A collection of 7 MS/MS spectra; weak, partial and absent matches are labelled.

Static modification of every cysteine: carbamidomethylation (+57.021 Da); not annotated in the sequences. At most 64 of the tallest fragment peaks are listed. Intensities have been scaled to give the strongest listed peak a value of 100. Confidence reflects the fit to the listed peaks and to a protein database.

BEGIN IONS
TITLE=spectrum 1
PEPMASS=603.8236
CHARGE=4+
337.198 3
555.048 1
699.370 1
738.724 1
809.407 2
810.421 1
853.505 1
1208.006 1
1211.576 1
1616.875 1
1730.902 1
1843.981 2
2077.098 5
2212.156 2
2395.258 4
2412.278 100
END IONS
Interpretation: KAHPDK(hib)DWFHLVGLLHDLGK
Assignment confidence: 35%
Close rivals: something else (confidence 65%)
Annotation:
- 337.198: b(3)
- 699.370: b(17)(3+)
- 809.407: b(13)(2+)
- 1211.576: b(9)
- 1730.902: b(14)
- 1843.981: b(15)
- 2412.278: prec

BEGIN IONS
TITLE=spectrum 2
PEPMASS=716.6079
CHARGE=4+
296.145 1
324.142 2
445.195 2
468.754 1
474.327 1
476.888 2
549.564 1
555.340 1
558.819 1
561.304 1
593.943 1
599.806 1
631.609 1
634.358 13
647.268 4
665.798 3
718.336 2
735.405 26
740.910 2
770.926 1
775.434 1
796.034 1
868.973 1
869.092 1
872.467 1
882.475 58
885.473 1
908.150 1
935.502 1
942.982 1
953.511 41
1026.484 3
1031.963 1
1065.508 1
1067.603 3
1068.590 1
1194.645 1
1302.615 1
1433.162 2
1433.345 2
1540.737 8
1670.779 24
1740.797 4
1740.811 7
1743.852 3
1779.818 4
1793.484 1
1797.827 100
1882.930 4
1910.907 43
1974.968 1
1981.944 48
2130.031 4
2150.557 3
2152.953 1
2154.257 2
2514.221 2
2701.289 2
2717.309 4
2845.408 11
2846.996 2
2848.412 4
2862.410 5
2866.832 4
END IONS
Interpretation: HWHADLRPDDSPLEAGLAFTCK(hib)LK
Assignment confidence: 90%
Intensity explained: 75%; Backbone bonds with an ion: 14 of 23; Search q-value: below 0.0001; Organism: Mus musculus; Residues whose order the peaks leave open: H1-W2, H3-D5, L6-S11, P12-L13
Annotation:
- 324.142: b(2)
- 474.327: y(3)
- 634.358: y(4)
- 647.268: b(5)
- 665.798: b(11)(2+)
- 735.405: y(5)
- 882.475: y(6)
- 935.502: y(7)-18
- 953.511: y(7)
- 1194.645: y(10)
- 1302.615: b(22)(2+)
- 1540.737: b(13)
- 1740.811: b(15)
- 1779.818: b(16)-18
- 1797.827: b(16)
- 1910.907: b(17)
- 1981.944: b(18)
- 2717.309: b(23)

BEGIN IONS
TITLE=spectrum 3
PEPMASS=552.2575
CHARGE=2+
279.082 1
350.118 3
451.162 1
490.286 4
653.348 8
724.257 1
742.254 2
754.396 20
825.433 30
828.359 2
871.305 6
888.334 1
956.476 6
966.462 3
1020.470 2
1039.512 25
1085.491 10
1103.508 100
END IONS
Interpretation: M(ox)MATYK(hib)EK
Assignment confidence: 85%
Close rivals: something else (confidence 15%)
Intensity explained: 77%; Backbone bonds with an ion: 6 of 7; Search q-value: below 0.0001; Organism: Mus musculus; Residues whose order the peaks leave open: E7-K8
Annotation:
- 279.082: b(2)
- 350.118: b(3)
- 451.162: b(4)
- 490.286: y(3)
- 653.348: y(4)
- 754.396: y(5)
- 825.433: y(6)
- 828.359: b(6)
- 956.476: y(7)
- 1103.508: prec

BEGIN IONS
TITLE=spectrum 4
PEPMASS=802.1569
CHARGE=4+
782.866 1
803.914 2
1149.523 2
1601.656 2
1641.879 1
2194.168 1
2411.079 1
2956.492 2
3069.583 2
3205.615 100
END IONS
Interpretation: HLCTNTWVHSTNIPIDK(hib)EEEKPVMLK
Assignment confidence: 15%
Close rivals: HLCTNTWVHSTNIPIDKEEEK(hib)PVMLK (confidence 15%); HLCTNTWVHSTNIPIDKEEEKPVMLK(hib) (confidence 5%); something else (confidence 65%)
Same sequence; the site is what is uncertain.
Annotation, taking the likeliest candidate:
- 782.866: b(13)(2+)
- 1149.523: b(9)
- 1641.879: y(13)
- 2194.168: y(18)
- 3205.615: prec

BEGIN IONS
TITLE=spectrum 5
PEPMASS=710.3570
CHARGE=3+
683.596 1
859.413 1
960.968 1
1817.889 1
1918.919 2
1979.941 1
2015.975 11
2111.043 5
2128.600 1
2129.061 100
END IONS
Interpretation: LPTTGMTITK(hib)LEDSENHR
Assignment confidence: 30%
Close rivals: something else (confidence 70%)
Annotation:
- 1817.889: b(16)
- 1918.919: y(16)
- 2015.975: y(17)
- 2129.061: prec

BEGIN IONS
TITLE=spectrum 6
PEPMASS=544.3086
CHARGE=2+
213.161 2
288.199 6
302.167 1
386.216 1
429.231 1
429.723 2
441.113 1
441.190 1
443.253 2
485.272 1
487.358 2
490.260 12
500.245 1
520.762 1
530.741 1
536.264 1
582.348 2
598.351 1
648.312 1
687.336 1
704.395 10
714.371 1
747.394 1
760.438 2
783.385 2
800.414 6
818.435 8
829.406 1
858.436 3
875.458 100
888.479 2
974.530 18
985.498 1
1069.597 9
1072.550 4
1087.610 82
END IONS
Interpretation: LVGNK(hib)SDLR
Assignment confidence: 90%
Intensity explained: 86%; Backbone bonds with an ion: 6 of 8; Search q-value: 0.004; Residues whose order the peaks leave open: S6-D7, L8-R9
Annotation:
- 213.161: b(2)
- 288.199: y(2)
- 429.231: y(7)-18(2+)
- 429.723: y(7)-17(2+)
- 485.272: int VGNK(hib)
- 490.260: y(4)
- 598.351: b(5)
- 704.395: y(5)
- 783.385: b(7)-17
- 800.414: b(7)
- 818.435: y(6)
- 858.436: y(7)-17
- 875.458: y(7)
- 974.530: y(8)
- 1087.610: prec

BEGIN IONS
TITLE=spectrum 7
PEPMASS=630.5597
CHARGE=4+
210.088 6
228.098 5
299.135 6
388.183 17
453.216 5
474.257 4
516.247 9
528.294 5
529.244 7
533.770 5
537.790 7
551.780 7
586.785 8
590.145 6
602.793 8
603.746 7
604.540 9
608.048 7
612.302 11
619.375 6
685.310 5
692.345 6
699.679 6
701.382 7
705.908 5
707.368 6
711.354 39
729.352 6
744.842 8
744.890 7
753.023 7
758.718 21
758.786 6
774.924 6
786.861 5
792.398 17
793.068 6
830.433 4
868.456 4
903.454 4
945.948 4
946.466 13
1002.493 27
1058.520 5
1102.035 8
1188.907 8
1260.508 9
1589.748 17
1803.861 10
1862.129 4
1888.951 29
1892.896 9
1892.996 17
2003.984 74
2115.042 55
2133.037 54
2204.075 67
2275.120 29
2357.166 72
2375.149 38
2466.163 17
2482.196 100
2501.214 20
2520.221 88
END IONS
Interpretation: GSTAAQLSK(hib)TFHFDSVEDIHSR
Assignment confidence: 85%
Close rivals: something else (confidence 15%)
Intensity explained: 42%; Backbone bonds with an ion: 12 of 21; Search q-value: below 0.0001; Organism: Mus musculus; Residues whose order the peaks leave open: G1-S2, F11-H12, D14-E17, D18-R22
Annotation:
- 228.098: b(3)-18
- 299.135: b(4)-18
- 388.183: b(5)
- 516.247: b(6)
- 529.244: y(9)(2+)
- 602.793: y(10)(2+)
- 612.302: b(7)-17
- 711.354: y(17)(3+)
- 744.842: y(12)(2+)
- 758.718: y(19)(3+)
- 786.861: y(13)-17(2+)
- 792.398: y(20)(3+)
- 945.948: y(15)(2+)
- 1002.493: y(16)(2+)
- 1102.035: y(18)(2+)
- 1589.748: y(13)
- 1803.861: y(14)
- 1892.896: b(17)
- 2003.984: y(16)
- 2115.042: y(17)-17
- 2357.166: y(20)-18
- 2375.149: y(20)

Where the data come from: Sampled organism(s): Mus musculus. Peptides were generated by digestion with trypsin. Instrument = timsTOF Pro. Processing: isotope clusters collapsed and converted to charge 1; other peaks left as measured.